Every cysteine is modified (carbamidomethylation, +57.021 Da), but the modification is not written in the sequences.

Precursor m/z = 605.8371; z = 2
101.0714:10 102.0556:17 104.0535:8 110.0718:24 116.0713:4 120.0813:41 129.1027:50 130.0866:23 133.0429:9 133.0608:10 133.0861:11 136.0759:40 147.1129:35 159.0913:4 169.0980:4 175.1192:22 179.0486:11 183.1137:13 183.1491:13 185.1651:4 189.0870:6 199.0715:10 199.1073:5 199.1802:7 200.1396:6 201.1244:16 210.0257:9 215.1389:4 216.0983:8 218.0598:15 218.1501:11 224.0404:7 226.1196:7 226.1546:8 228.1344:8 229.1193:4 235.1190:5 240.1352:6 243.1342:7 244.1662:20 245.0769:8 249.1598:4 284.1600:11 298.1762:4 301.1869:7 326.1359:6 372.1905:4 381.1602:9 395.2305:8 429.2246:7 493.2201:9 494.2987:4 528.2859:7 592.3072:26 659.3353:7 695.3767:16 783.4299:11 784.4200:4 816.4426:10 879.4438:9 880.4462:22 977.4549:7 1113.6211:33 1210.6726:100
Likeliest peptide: PPTVVQEELAK (99%)
Modifications: none; Elemental formula: C54H91N13O18; Theoretical neutral mass: 1209.6605 Da; Precursor mass error: -0.7 ppm; Matched intensity: 40%; Backbone bonds with an ion: 6 of 10; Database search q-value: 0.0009; From protein: Uncharacterized protein (TB927.1.2750, Q4GYU7); Position in protein: 69-79; Taxon: Trypanosoma brucei; Observed mass: 1209.660 Da; Order not fixed by the main ion series: P2-V4, Q6-E8
Peaks accounted for: 101.0714: immonium Q | 102.0556: immonium E | 129.1027: y1-H2O+ | 130.0866: y1-NH3+ | 147.1129: y1+ | 200.1396: y2-H2O+ | 201.1244: y2-NH3+ | 218.1501: y2+ | 395.2305: b4+ | 494.2987: b5+ | 816.4426: y7+ | 880.4462: b8+ | 1113.6211: y10+ | 1210.6726: precursor+

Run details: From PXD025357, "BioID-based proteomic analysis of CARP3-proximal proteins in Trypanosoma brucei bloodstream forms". The sample was taken from Trypanosoma brucei. Experimental condition: material: cells; time: bloodstream form. Digestion of the proteins employed trypsin. The mass spectrometer used for acquisition was Q Exactive. Fragment peaks have been charge-reduced to 1+ wherever their charge could be determined.